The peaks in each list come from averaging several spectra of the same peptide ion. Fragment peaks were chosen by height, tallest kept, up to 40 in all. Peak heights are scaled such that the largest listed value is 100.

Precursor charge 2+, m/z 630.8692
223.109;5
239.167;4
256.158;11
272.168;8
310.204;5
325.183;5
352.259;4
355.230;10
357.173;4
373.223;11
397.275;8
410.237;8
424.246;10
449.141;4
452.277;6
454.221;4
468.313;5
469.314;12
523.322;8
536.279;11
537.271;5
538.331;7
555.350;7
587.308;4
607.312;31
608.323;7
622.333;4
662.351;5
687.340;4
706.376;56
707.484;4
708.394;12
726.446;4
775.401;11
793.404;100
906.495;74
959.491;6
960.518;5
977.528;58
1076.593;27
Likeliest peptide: ALVALSVAYTPR - 99%
Chemical formula: C58H97N15O16 | Calculated monoisotopic mass: 1259.7238 Da | Share of listed intensity explained: 75% | Bond coverage: 9 of 11
Fragment matches:
223.109;5 = ?
239.167;4 = ?
256.158;11 = ?
272.168;8 = y2+
310.204;5 = ?
325.183;5 = ?
352.259;4 = ?
355.230;10 = b4+
357.173;4 = ?
373.223;11 = y3+
397.275;8 = LVAL internal
410.237;8 = ?
424.246;10 = ?
449.141;4 = ?
452.277;6 = ?
454.221;4 = ?
468.313;5 = b5+
469.314;12 = ?
523.322;8 = ?
536.279;11 = y4+
537.271;5 = ?
538.331;7 = ?
555.350;7 = b6+
587.308;4 = ?
607.312;31 = y5+
608.323;7 = y5+ 13C
622.333;4 = ?
662.351;5 = ?
687.340;4 = ?
706.376;56 = y6+
707.484;4 = ?
708.394;12 = ?
726.446;4 = ?
775.401;11 = y7-H2O+
793.404;100 = y7+
906.495;74 = y8+
959.491;6 = ?
960.518;5 = y9-NH3+
977.528;58 = y9+
1076.593;27 = y10+

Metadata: The sample is from Zea mays. Fragmentation method: CID.